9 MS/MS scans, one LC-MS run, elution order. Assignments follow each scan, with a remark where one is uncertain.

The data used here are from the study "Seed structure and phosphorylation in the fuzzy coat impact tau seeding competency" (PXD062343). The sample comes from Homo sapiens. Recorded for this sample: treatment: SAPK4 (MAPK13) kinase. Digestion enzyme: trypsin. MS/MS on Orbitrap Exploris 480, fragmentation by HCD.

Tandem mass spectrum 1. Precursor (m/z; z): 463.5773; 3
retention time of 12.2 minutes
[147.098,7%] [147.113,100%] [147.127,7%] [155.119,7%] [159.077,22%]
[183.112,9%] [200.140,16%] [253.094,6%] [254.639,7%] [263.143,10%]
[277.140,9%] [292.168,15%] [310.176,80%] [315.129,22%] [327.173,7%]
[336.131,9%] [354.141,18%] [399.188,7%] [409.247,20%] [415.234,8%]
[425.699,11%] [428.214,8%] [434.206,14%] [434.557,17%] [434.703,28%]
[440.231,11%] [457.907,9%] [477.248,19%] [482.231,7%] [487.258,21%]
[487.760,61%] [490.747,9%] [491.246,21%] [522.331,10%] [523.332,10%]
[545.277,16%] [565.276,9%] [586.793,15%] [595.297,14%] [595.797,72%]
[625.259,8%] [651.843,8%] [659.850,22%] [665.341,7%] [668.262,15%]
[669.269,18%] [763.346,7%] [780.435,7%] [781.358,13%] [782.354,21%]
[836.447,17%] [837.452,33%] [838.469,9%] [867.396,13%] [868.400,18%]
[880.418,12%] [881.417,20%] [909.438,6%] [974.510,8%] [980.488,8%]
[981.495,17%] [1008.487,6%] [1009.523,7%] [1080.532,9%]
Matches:
#1 AKTDHGAE(+57.02)IVYK, probability 70%
#2 none of these, probability 30%
Annotated peaks:
[147.098,7%](?) [147.113,100%](y1) [147.127,7%](?) [155.119,7%](?) [159.077,22%](?)
[183.112,9%](b2-NH3) [200.140,16%](b2) [253.094,6%](?) [254.639,7%](?) [263.143,10%](?)
[277.140,9%](b5(2+)) [292.168,15%](y2-H2O) [310.176,80%](y2) [315.129,22%](GAE(+57.02) internal) [327.173,7%](?)
[336.131,9%](TDH-H2O internal) [354.141,18%](TDH internal) [399.188,7%](b4-NH3) [409.247,20%](y3) [415.234,8%](?)
[425.699,11%](?) [428.214,8%](GAE(+57.02)I internal) [434.206,14%](b8(2+)) [434.557,17%](?) [434.703,28%](?)
[440.231,11%](?) [457.907,9%](precursor-NH3(3+)) [477.248,19%](?) [482.231,7%](b9-NH3(2+)) [487.258,21%](y8(2+))
[487.760,61%](?) [490.747,9%](b9(2+)) [491.246,21%](?) [522.331,10%](y4) [523.332,10%](?)
[545.277,16%](?) [565.276,9%](?) [586.793,15%](y10-NH3(2+)) [595.297,14%](y10(2+)) [595.797,72%](?)
[625.259,8%](?) [651.843,8%](?) [659.850,22%](?) [665.341,7%](?) [668.262,15%](?)
[669.269,18%](?) [763.346,7%](?) [780.435,7%](?) [781.358,13%](?) [782.354,21%](?)
[836.447,17%](y7) [837.452,33%](?) [838.469,9%](?) [867.396,13%](b8) [868.400,18%](?)
[880.418,12%](?) [881.417,20%](?) [909.438,6%](?) [974.510,8%](?) [980.488,8%](b9)
[981.495,17%](?) [1008.487,6%](?) [1009.523,7%](?) [1080.532,9%](?)

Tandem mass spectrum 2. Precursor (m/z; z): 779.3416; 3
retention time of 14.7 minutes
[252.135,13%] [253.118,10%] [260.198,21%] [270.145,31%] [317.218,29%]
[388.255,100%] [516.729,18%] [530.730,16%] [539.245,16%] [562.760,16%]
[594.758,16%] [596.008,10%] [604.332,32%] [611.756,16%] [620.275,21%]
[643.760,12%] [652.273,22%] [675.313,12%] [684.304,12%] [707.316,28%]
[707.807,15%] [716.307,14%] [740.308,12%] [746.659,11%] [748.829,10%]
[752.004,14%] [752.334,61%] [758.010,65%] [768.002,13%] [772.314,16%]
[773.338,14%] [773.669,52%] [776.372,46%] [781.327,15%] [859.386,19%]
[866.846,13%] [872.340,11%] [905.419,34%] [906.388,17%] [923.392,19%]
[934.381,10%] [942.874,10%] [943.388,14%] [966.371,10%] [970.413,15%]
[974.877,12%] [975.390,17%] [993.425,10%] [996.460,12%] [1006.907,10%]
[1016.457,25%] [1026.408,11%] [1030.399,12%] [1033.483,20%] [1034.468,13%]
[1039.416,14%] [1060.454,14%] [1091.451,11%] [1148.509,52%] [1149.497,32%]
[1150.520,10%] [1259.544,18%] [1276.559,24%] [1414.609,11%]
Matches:
#1 (+26.02)-KDQGGYTM(+15.99)HQDQEGDTDAGLK, probability 90%
Intensity explained: 59%
Source protein: Microtubule-associated protein tau (MAPT, P10636)
Organism: Homo sapiens
Annotated peaks:
[252.135,13%](b2-H2O) [253.118,10%](b2-NH3) [260.198,21%](y2) [270.145,31%](b2) [317.218,29%](y3)
[388.255,100%](y4) [516.729,18%](?) [530.730,16%](b9(2+)) [539.245,16%](?) [562.760,16%](?)
[594.758,16%](b10(2+)) [596.008,10%](?) [604.332,32%](y6) [611.756,16%](?) [620.275,21%](?)
[643.760,12%](b11-NH3(2+)) [652.273,22%](b11(2+)) [675.313,12%](b6) [684.304,12%](?) [707.316,28%](y13(2+))
[707.807,15%](?) [716.307,14%](b12(2+)) [740.308,12%](?) [746.659,11%](?) [748.829,10%](?)
[752.004,14%](?) [752.334,61%](?) [758.010,65%](precursor-CH4SO(3+)) [768.002,13%](?) [772.314,16%](b13-NH3(2+))
[773.338,14%](precursor-H2O(3+)) [773.669,52%](precursor-NH3(3+)) [776.372,46%](?) [781.327,15%](?) [859.386,19%](?)
[866.846,13%](b15(2+)) [872.340,11%](?) [905.419,34%](y9) [906.388,17%](?) [923.392,19%](b8)
[934.381,10%](?) [942.874,10%](?) [943.388,14%](?) [966.371,10%](b17-NH3(2+)) [970.413,15%](?)
[974.877,12%](b17(2+)) [975.390,17%](?) [993.425,10%](?) [996.460,12%](b9-CH4SO) [1006.907,10%](?)
[1016.457,25%](y10-NH3) [1026.408,11%](?) [1030.399,12%](b19-NH3(2+)) [1033.483,20%](y10) [1034.468,13%](?)
[1039.416,14%](?) [1060.454,14%](b9) [1091.451,11%](y20(2+)) [1148.509,52%](y11) [1149.497,32%](?)
[1150.520,10%](?) [1259.544,18%](y12-NH3) [1276.559,24%](y12) [1414.609,11%](?)

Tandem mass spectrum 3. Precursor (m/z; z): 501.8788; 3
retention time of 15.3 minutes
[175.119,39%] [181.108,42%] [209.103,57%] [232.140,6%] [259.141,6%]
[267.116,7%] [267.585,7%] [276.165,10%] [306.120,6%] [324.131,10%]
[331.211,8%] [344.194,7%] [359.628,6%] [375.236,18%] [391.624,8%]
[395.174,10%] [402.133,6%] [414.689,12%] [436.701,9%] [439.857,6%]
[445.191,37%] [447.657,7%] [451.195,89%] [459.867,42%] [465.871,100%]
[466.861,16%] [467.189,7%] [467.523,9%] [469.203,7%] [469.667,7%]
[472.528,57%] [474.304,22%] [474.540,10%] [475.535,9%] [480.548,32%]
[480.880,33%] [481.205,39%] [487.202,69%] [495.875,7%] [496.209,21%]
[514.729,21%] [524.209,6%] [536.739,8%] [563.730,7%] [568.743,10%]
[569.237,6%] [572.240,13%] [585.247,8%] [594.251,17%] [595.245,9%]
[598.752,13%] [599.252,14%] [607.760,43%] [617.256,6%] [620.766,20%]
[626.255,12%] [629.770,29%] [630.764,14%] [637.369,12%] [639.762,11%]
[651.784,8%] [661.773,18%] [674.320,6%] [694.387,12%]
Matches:
#1 HADAEM(+15.99)TGYVVTR plus a calcium ion in place of two protons (+37.947 Da), site not determined, probability 90%
Source protein: Mitogen-activated protein kinase 13 (MAPK13, O15264)
Organism: Homo sapiens
Annotated peaks:
[175.119,39%](y1) [181.108,42%](a2) [209.103,57%](b2) [232.140,6%](?) [259.141,6%](y2-NH3)
[267.116,7%](?) [267.585,7%](?) [276.165,10%](y2) [306.120,6%](b3-H2O) [324.131,10%](b3)
[331.211,8%](?) [344.194,7%](?) [359.628,6%](?) [375.236,18%](y3) [391.624,8%](?)
[395.174,10%](?) [402.133,6%](?) [414.689,12%](?) [436.701,9%](?) [439.857,6%](?)
[445.191,37%](?) [447.657,7%](?) [451.195,89%](?) [459.867,42%](?) [465.871,100%](?)
[466.861,16%](?) [467.189,7%](?) [467.523,9%](?) [469.203,7%](?) [469.667,7%](?)
[472.528,57%](?) [474.304,22%](y4) [474.540,10%](?) [475.535,9%](?) [480.548,32%](precursor-CH4SO(3+))
[480.880,33%](precursor-CH4SO(3+) iso1) [481.205,39%](?) [487.202,69%](?) [495.875,7%](precursor-H2O(3+)) [496.209,21%](precursor-NH3(3+))
[514.729,21%](?) [524.209,6%](?) [536.739,8%](?) [563.730,7%](?) [568.743,10%](?)
[569.237,6%](?) [572.240,13%](?) [585.247,8%](?) [594.251,17%](?) [595.245,9%](?)
[598.752,13%](?) [599.252,14%](?) [607.760,43%](?) [617.256,6%](?) [620.766,20%](?)
[626.255,12%](?) [629.770,29%](?) [630.764,14%](?) [637.369,12%](y5) [639.762,11%](?)
[651.784,8%](?) [661.773,18%](?) [674.320,6%](?) [694.387,12%](y6)

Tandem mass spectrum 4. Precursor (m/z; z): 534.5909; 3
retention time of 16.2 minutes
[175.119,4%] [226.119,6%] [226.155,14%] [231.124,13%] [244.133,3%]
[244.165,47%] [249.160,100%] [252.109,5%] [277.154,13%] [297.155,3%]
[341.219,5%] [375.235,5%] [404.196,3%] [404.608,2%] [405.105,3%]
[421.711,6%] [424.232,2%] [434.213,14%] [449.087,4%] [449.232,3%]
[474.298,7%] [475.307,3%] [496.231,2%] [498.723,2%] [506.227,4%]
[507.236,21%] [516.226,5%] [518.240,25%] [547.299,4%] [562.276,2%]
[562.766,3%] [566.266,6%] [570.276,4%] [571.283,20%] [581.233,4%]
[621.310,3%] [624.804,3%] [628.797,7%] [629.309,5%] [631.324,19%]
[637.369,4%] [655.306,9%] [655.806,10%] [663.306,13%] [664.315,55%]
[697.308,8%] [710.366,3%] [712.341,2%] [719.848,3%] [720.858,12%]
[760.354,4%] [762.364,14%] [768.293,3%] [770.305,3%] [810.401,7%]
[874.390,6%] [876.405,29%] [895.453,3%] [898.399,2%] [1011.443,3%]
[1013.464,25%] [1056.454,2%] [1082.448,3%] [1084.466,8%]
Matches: no confident match

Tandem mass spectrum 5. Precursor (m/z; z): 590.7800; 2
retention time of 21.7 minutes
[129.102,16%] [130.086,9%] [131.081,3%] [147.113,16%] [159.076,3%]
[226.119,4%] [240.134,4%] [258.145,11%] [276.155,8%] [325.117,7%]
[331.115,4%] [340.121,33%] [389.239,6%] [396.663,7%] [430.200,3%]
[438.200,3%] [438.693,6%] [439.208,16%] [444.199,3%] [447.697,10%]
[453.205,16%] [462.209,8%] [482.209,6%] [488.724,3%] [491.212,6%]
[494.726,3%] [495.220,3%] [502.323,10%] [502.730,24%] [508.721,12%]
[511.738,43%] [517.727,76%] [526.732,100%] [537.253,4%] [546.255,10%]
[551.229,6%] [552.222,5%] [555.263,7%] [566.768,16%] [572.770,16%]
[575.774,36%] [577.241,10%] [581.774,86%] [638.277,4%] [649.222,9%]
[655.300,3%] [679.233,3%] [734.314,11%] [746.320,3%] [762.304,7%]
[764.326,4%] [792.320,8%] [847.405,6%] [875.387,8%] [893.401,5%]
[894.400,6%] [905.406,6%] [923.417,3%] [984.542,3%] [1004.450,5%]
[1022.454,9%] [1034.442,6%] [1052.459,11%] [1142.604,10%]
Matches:
#1 ASPQAADLLEK with a calcium ion in place of two protons (+37.947 Da) (unlocalised), probability 90%
Source protein: Mitogen-activated protein kinase 13 (MAPK13, O15264)
Organism: Homo sapiens
Annotated peaks:
[129.102,16%](y1-H2O) [130.086,9%](y1-NH3) [131.081,3%](a2) [147.113,16%](y1) [159.076,3%](b2)
[226.119,4%](?) [240.134,4%](?) [258.145,11%](y2-H2O) [276.155,8%](y2) [325.117,7%](?)
[331.115,4%](?) [340.121,33%](?) [389.239,6%](y3) [396.663,7%](?) [430.200,3%](?)
[438.200,3%](b5-NH3) [438.693,6%](?) [439.208,16%](?) [444.199,3%](?) [447.697,10%](?)
[453.205,16%](?) [462.209,8%](?) [482.209,6%](?) [488.724,3%](?) [491.212,6%](?)
[494.726,3%](?) [495.220,3%](?) [502.323,10%](y4) [502.730,24%](?) [508.721,12%](?)
[511.738,43%](y9(2+)) [517.727,76%](?) [526.732,100%](?) [537.253,4%](?) [546.255,10%](y10-H2O(2+))
[551.229,6%](?) [552.222,5%](?) [555.263,7%](y10(2+)) [566.768,16%](?) [572.770,16%](?)
[575.774,36%](?) [577.241,10%](?) [581.774,86%](precursor-H2O(2+)) [638.277,4%](y5-NH3) [649.222,9%](?)
[655.300,3%](y5) [679.233,3%](b7) [734.314,11%](?) [746.320,3%](?) [762.304,7%](?)
[764.326,4%](a8) [792.320,8%](b8) [847.405,6%](?) [875.387,8%](?) [893.401,5%](?)
[894.400,6%](?) [905.406,6%](b9) [923.417,3%](?) [984.542,3%](?) [1004.450,5%](?)
[1022.454,9%](?) [1034.442,6%](b10) [1052.459,11%](?) [1142.604,10%](?)

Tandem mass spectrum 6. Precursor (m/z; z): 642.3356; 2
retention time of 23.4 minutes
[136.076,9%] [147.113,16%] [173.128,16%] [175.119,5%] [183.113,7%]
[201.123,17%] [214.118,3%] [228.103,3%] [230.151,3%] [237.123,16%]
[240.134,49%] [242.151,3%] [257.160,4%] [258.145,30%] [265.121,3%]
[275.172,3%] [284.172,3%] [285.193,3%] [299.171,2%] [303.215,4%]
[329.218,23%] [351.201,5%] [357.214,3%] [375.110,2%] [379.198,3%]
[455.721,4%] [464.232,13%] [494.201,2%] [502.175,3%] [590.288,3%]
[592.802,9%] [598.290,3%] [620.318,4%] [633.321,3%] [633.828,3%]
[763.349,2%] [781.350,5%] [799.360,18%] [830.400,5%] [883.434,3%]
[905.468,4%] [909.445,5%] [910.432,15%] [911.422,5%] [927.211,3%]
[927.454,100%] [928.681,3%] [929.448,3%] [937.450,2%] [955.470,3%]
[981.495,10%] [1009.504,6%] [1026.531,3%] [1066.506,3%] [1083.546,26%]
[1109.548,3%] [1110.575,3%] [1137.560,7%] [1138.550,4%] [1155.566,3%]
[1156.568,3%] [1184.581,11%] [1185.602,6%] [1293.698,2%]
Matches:
#1 VTGVPGTEFVQK, carrying a sodium ion in place of a proton (+21.982 Da) at an undetermined site, probability 90%
Source protein: Mitogen-activated protein kinase 13 (MAPK13, O15264)
Organism: Homo sapiens
Annotated peaks:
[136.076,9%](?) [147.113,16%](y1) [173.128,16%](a2) [175.119,5%](?) [183.113,7%](b2-H2O)
[201.123,17%](b2) [214.118,3%](?) [228.103,3%](?) [230.151,3%](a3) [237.123,16%](?)
[240.134,49%](b3-H2O) [242.151,3%](?) [257.160,4%](y2-H2O) [258.145,30%](b3) [265.121,3%](?)
[275.172,3%](y2) [284.172,3%](?) [285.193,3%](?) [299.171,2%](?) [303.215,4%](?)
[329.218,23%](a4) [351.201,5%](?) [357.214,3%](b4) [375.110,2%](?) [379.198,3%](?)
[455.721,4%](y8-NH3(2+)) [464.232,13%](y8(2+)) [494.201,2%](?) [502.175,3%](?) [590.288,3%](?)
[592.802,9%](y11(2+)) [598.290,3%](?) [620.318,4%](?) [633.321,3%](precursor-H2O(2+)) [633.828,3%](precursor-NH3(2+))
[763.349,2%](b8) [781.350,5%](?) [799.360,18%](?) [830.400,5%](y7) [883.434,3%](?)
[905.468,4%](?) [909.445,5%](y8-H2O) [910.432,15%](b9) [911.422,5%](?) [927.211,3%](?)
[927.454,100%](y8) [928.681,3%](?) [929.448,3%](?) [937.450,2%](?) [955.470,3%](?)
[981.495,10%](a10) [1009.504,6%](b10) [1026.531,3%](y9) [1066.506,3%](y10-NH3) [1083.546,26%](y10)
[1109.548,3%](?) [1110.575,3%](?) [1137.560,7%](b11) [1138.550,4%](?) [1155.566,3%](?)
[1156.568,3%](?) [1184.581,11%](y11) [1185.602,6%](?) [1293.698,2%](?)

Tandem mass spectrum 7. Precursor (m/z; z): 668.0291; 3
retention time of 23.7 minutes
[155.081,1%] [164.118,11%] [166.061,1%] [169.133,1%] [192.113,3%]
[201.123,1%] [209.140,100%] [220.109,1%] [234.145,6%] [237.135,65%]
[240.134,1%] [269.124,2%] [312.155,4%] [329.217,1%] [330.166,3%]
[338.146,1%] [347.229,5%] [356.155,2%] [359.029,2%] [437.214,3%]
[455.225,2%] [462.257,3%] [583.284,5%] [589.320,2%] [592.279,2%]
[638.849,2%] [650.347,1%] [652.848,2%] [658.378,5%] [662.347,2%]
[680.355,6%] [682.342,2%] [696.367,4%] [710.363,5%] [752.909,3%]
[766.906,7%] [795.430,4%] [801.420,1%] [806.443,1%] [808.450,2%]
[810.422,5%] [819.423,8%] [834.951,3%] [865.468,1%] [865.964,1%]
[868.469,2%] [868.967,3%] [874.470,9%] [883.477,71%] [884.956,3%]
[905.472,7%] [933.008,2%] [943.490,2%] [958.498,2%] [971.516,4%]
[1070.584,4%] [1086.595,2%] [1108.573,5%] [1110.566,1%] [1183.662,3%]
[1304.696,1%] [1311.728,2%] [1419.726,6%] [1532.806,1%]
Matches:
#1 HVPGGGSVQIVYKPVDLSK plus a sodium ion in place of a proton (+21.982 Da), site not determined, probability 90%
Source protein: Microtubule-associated protein tau (MAPT, P10636)
Organism: Homo sapiens
Annotated peaks:
[155.081,1%](PG internal) [164.118,11%](?) [166.061,1%](?) [169.133,1%](?) [192.113,3%](?)
[201.123,1%](LS internal) [209.140,100%](a2) [220.109,1%](?) [234.145,6%](y2) [237.135,65%](b2)
[240.134,1%](?) [269.124,2%](PGGG internal) [312.155,4%](?) [329.217,1%](y3-H2O) [330.166,3%](?)
[338.146,1%](?) [347.229,5%](y3) [356.155,2%](PGGGS internal) [359.029,2%](?) [437.214,3%](?)
[455.225,2%](PGGGSV internal) [462.257,3%](?) [583.284,5%](?) [589.320,2%](y17(3+)) [592.279,2%](b7)
[638.849,2%](?) [650.347,1%](?) [652.848,2%](?) [658.378,5%](?) [662.347,2%](precursor-NH3(3+))
[680.355,6%](y6) [682.342,2%](?) [696.367,4%](?) [710.363,5%](?) [752.909,3%](?)
[766.906,7%](?) [795.430,4%](?) [801.420,1%](?) [806.443,1%](y15(2+)) [808.450,2%](y7)
[810.422,5%](?) [819.423,8%](?) [834.951,3%](y16(2+)) [865.468,1%](?) [865.964,1%](?)
[868.469,2%](?) [868.967,3%](?) [874.470,9%](y17-H2O(2+)) [883.477,71%](y17(2+)) [884.956,3%](?)
[905.472,7%](?) [933.008,2%](y18(2+)) [943.490,2%](?) [958.498,2%](?) [971.516,4%](y8)
[1070.584,4%](y9) [1086.595,2%](?) [1108.573,5%](?) [1110.566,1%](?) [1183.662,3%](y10)
[1304.696,1%](b13-H2O) [1311.728,2%](y11) [1419.726,6%](?) [1532.806,1%](?)

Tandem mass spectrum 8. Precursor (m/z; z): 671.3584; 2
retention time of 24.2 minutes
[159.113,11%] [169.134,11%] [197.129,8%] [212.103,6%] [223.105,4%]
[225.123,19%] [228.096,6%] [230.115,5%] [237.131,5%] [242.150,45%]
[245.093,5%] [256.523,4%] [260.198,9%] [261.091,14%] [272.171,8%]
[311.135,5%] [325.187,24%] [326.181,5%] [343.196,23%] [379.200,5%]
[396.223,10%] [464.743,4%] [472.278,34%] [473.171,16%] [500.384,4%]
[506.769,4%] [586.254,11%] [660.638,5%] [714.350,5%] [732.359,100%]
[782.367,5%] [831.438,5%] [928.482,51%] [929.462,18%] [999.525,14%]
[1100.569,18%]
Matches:
#1 LQTAPVP(+15.99)M(+15.99)PDLK, probability 75%
#2 none of these, probability 25%
Annotated peaks:
[159.113,11%](?) [169.134,11%](PV-CO internal) [197.129,8%](PV internal) [212.103,6%](QT-H2O internal) [223.105,4%](?)
[225.123,19%](b2-NH3) [228.096,6%](?) [230.115,5%](QT internal) [237.131,5%](?) [242.150,45%](b2)
[245.093,5%](?) [256.523,4%](?) [260.198,9%](y2) [261.091,14%](P(+15.99)M(+15.99) internal) [272.171,8%](?)
[311.135,5%](?) [325.187,24%](b3-H2O) [326.181,5%](?) [343.196,23%](b3) [379.200,5%](?)
[396.223,10%](b4-H2O) [464.743,4%](y8(2+)) [472.278,34%](y4) [473.171,16%](P(+15.99)M(+15.99)PD internal) [500.384,4%](?)
[506.769,4%](?) [586.254,11%](P(+15.99)M(+15.99)PDL internal) [660.638,5%](?) [714.350,5%](y6-H2O) [732.359,100%](y6)
[782.367,5%](?) [831.438,5%](y7) [928.482,51%](y8) [929.462,18%](?) [999.525,14%](y9)
[1100.569,18%](y10)

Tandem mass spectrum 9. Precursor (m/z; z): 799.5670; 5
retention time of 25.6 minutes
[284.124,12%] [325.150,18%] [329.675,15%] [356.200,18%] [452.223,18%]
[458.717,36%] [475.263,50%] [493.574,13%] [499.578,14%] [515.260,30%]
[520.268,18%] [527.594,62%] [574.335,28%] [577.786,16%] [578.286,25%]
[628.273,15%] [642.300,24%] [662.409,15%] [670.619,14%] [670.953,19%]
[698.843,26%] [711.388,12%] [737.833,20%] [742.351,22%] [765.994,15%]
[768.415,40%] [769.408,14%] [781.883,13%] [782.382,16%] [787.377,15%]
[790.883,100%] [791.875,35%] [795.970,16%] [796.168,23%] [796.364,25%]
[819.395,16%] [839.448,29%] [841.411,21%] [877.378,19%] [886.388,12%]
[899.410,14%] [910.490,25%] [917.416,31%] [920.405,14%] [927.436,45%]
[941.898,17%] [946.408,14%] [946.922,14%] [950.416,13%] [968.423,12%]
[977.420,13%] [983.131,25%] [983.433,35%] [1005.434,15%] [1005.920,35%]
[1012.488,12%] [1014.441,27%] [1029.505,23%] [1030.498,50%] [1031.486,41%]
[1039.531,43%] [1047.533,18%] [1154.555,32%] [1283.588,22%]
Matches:
#1 QAAAQPHTEIPEGTTAEEAGIGDTPSLEDEAAGHVTQAR plus a calcium ion in place of two protons (+37.947 Da), site not determined, probability 40%
#2 none of these, probability 60%
Annotated peaks:
[284.124,12%](?) [325.150,18%](b4-NH3) [329.675,15%](?) [356.200,18%](y6(2+)) [452.223,18%](b5-H2O)
[458.717,36%](b9-H2O(2+)) [475.263,50%](y4) [493.574,13%](?) [499.578,14%](?) [515.260,30%](b10-H2O(2+))
[520.268,18%](y10(2+)) [527.594,62%](y15(3+)) [574.335,28%](y5) [577.786,16%](y11(2+)) [578.286,25%](?)
[628.273,15%](?) [642.300,24%](y12(2+)) [662.409,15%](?) [670.619,14%](?) [670.953,19%](?)
[698.843,26%](y13(2+)) [711.388,12%](y6) [737.833,20%](?) [742.351,22%](y14(2+)) [765.994,15%](?)
[768.415,40%](y7) [769.408,14%](?) [781.883,13%](y15-H2O(2+)) [782.382,16%](y15-NH3(2+)) [787.377,15%](b8-H2O)
[790.883,100%](y15(2+)) [791.875,35%](?) [795.970,16%](precursor-H2O(5+)) [796.168,23%](precursor-NH3(5+)) [796.364,25%](precursor-NH3(5+) iso1)
[819.395,16%](?) [839.448,29%](y8) [841.411,21%](y16(2+)) [877.378,19%](b17-NH3(2+)) [886.388,12%](?)
[899.410,14%](?) [910.490,25%](y9) [917.416,31%](b9-NH3) [920.405,14%](?) [927.436,45%](y18(2+))
[941.898,17%](b18-NH3(2+)) [946.408,14%](?) [946.922,14%](?) [950.416,13%](b18(2+)) [968.423,12%](?)
[977.420,13%](b19-NH3(2+)) [983.131,25%](?) [983.433,35%](?) [1005.434,15%](b20-H2O(2+)) [1005.920,35%](b20-NH3(2+))
[1012.488,12%](y20(2+)) [1014.441,27%](b20(2+)) [1029.505,23%](b10-H2O) [1030.498,50%](b10-NH3) [1031.486,41%](?)
[1039.531,43%](y10) [1047.533,18%](b10) [1154.555,32%](y11) [1283.588,22%](y12)